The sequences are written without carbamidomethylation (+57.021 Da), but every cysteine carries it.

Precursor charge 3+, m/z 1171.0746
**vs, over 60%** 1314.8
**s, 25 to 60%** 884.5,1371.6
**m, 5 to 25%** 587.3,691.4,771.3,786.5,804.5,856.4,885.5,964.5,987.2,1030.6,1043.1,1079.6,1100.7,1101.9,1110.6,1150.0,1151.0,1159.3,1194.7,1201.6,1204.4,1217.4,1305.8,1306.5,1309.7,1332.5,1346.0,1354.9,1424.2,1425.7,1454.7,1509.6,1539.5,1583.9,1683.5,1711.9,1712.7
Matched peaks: 691.4 b6; 786.5 b7-H2O; 804.5 b7; 856.4 y15++; 884.5 b8-NH3; 885.5 b8-NH3 isotope; 964.5 y8; 987.2 b17++; 1030.6 b9; 1043.1 y18++; 1079.6 y9; 1100.7 y19++; 1110.6 b20-H3PO4++; 1194.7 y10 or b10-NH3; 1305.8 y23-H3PO4++; 1309.7 y11; 1354.9 y23++; 1509.6 b26-H2O++; 1539.5 y13; 1683.5 b29++; 1711.9 y15; 1712.7 y15 isotope
Putative IDs:
1) RM(ox)GTNDLPET(ph)TDDEEGDDDDDDDEDEEEAK, 40%
2) RM(ox)GT(ph)NDLPETTDDEEGDDDDDDDEDEEEAK, 30%
3) RM(ox)GTNDLPETT(ph)DDEEGDDDDDDDEDEEEAK, 30%
Neutral mass: 3510.202 Da

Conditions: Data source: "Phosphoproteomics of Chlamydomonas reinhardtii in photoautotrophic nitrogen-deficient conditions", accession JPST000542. The sample: organism: Chlamydomonas reinhardtii; material: cells; genotype: wild type; medium: photoautotrophic, nitrogen-deficient, air with 5% CO2. The sample was digested using trypsin. Spectra were acquired on LTQ Orbitrap. MS2 resolution: low (0.5 m/z tolerance).